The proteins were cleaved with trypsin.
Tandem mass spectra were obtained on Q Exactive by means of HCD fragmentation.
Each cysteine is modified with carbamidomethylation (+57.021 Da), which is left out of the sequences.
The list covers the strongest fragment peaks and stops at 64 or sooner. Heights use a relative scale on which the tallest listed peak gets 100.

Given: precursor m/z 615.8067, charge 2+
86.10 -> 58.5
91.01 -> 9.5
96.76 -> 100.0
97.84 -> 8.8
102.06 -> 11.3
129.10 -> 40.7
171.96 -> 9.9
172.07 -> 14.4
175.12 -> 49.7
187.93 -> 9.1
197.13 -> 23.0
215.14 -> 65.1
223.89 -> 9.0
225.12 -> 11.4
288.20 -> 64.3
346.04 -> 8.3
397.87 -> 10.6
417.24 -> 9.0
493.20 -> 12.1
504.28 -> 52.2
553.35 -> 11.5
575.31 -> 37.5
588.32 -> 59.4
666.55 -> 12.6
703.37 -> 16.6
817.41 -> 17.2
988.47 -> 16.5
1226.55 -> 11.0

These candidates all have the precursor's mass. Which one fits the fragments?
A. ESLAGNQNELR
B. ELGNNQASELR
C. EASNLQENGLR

It's B: ELGNNQASELR.

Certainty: very high, 99%
Fragment ions:
86.10 L/I immonium
102.06 a1
172.07 internal GN
175.12 y1
215.14 a2
225.12 b2-H2O
288.20 y2
417.24 y3
504.28 y4
575.31 y5
703.37 y6
817.41 y7
988.47 y9